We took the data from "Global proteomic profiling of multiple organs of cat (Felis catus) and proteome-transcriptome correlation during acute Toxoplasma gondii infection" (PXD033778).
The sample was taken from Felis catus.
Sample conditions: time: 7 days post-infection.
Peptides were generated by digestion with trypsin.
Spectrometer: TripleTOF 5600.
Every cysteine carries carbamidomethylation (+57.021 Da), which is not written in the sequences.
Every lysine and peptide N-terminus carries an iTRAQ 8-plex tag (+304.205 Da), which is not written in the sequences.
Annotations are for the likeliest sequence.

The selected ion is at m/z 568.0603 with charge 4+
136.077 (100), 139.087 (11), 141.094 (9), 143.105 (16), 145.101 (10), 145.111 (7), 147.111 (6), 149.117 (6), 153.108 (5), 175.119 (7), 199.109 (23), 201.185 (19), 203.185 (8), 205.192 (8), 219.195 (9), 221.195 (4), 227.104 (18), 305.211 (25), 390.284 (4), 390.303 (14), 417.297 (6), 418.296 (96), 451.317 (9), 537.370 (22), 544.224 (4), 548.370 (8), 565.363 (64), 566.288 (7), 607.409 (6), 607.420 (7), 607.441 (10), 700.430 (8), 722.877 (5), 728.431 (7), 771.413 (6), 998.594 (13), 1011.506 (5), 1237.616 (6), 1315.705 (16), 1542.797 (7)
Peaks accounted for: 451.32 y1+ +K, 607.42 y2+ +R, 998.59 y5+ +IYD, 1315.71 y8+ +TTD, 722.88 y9++ +E, 771.41 y10++ +P, 418.30 b1+ +I, 565.36 b2+ +F, 728.43 b3+ +Y, 390.30 a1+, 537.37 a2+, 700.43 a3+, 199.11 int. PE-CO, 227.10 int. PE, 544.22 int. PETTD, 136.08 imm Y, 305.21 whole tag
Best match: IFYPETTDIYDRK
Certainty: confident
Close rivals: none
Modifications: only the fixed ones; Chemical formula: C91[13C]14H161N23[15N]2O30; Calculated mass: 2268.2252 Da; Cleavages seen: 8 of 12; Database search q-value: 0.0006; Protein's organism: Felis catus; Neutral mass: 2268.212 Da; Order not fixed by the main ion series: T6-D8, I9-D11